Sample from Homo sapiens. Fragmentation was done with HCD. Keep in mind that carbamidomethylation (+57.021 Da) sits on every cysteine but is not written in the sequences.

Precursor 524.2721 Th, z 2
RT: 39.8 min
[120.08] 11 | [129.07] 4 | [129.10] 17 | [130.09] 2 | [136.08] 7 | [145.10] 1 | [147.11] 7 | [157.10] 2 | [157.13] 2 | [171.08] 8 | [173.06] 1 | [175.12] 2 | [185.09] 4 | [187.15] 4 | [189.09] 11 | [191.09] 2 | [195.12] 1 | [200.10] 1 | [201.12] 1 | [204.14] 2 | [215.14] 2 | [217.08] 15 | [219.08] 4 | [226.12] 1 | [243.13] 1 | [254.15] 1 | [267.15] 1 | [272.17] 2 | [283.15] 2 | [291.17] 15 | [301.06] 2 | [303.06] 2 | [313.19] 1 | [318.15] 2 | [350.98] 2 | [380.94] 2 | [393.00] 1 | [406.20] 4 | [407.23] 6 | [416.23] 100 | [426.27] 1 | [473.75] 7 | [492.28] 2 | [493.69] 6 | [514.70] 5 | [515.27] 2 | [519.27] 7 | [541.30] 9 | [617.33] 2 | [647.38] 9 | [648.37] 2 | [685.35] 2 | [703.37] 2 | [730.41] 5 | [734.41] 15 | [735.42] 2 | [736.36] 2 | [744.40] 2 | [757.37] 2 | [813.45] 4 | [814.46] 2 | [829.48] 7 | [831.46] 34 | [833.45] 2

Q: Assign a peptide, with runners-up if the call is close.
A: TDPSKLDSGK (99%)

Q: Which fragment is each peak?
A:
147.11 y_1
204.14 y_2
291.17 y_3
406.20 y_4
647.38 y_6
734.41 y_7
831.46 y_8
416.23 y_8²⁺
473.75 y_9²⁺
217.08 b_2
757.37 b_7
129.10 y_1-H2O
130.09 y_1-NH3
813.45 y_8-H2O
407.23 y_8-H2O²⁺
189.09 a_2
515.27 p-H2O²⁺
157.10 int(PS-CO)
185.09 int(PS)
313.19 int(PSK)
426.27 int(PSKL)
541.30 int(PSKLD)

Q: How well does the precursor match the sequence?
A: Computed m/z 524.2695, giving +5.0 ppm error.